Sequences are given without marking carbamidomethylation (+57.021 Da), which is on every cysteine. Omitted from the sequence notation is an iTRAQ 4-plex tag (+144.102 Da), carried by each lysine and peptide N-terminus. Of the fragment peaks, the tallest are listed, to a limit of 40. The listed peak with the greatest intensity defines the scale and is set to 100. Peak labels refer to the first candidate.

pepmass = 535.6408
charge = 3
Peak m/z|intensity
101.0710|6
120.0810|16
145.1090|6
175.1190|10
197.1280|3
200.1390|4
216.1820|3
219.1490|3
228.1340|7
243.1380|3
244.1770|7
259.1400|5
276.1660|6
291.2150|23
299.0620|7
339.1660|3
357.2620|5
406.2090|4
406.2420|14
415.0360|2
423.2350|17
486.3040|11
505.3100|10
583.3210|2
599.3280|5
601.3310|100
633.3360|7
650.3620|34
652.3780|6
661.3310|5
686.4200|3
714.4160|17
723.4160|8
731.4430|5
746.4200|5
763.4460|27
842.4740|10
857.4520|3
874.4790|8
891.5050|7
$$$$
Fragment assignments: 601.3310 [b4], 650.3620 [y5], 763.4460 [y6], 714.4160 [b5], 423.2350 [y3], 120.0810 [imm. F], 486.3040 [b3], 842.4740 [b6], 175.1190 [y1], 874.4790 [y7-NH3], 891.5050 [y7], 244.1770 [b1], 228.1340 [internal LN], 633.3360 [y5-NH3], 276.1660 [y2], 145.1090 [cleaved tag], 101.0710 [imm. Q], 357.2620 [b2], 259.1400 [y2-NH3], 746.4200 [y6-NH3], 200.1390 [internal LN-CO], 406.2090 [y3-NH3], 686.4200 [a5], 216.1820 [a1], 583.3210 [b4-H2O]
Putative IDs:
#1 VLEDIQLNLFTR - 99%
Molecular formula: C70[13C]3H121N18[15N]O21
Precursor mass error: -3.1 ppm
Cleavages seen: 10 of 11
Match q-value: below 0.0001
Source protein: Bifunctional glutamate/proline--tRNA ligase (Eprs1, Q8CGC7)
Residues: 1404-1415
Taxon: Mus musculus
Order not shown by the fragments: N8-L9

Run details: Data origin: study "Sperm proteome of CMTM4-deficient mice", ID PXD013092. The sample derives from Mus musculus. Sample conditions: material: sperm; itraq mix: Cmtm4 knockout and wild type. The protease used was trypsin. MS used: Q Exactive.